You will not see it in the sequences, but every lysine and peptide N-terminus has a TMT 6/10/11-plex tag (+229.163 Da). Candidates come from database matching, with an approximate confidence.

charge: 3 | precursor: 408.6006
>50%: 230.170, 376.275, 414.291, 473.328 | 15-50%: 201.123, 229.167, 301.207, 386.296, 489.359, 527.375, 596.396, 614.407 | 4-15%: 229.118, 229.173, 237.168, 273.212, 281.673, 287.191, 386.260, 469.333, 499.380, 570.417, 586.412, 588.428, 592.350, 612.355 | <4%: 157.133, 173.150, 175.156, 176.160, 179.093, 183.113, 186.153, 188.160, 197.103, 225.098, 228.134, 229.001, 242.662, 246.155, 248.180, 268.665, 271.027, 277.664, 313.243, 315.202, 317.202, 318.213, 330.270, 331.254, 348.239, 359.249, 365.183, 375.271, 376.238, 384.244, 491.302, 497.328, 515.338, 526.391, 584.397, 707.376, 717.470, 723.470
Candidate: ALISHPK (0.99)
Elemental formula: C51[13C]8H100N12[15N]2O13
Error: -0.3 ppm
Intensity explained: 74%
Cleavages seen: 6 of 6
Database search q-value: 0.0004
Source protein: GH03305p (Phgdh, Q9VKI8)
Order not fixed by the main ion series: none
Ion assignments: IS-H2O internal (183.113) | SH-CO internal (197.103) | IS internal (201.123) | SH internal (225.098) | whole tag (230.170) | y2++ (237.168) | a1 (273.212) | b1 (301.207) | y1-NH3 (359.249) | b5++ (376.238) | y1 (376.275) | a2 (386.296) | b2 (414.291) | y2 (473.328) | a3 (499.380) | b3 (527.375) | a4 (586.412) | b4-H2O (596.396) | b4 (614.407)

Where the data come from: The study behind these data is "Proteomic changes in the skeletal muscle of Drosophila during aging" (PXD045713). Sample: Drosophila melanogaster. Sample details: run type: fraction series; strain: w1118; material: thorax (skeletal muscle), male; mixed conditions: age 1 week and 8 weeks; fraction: 8. Digestion protease: trypsin. Acquired on Orbitrap Fusion with HCD.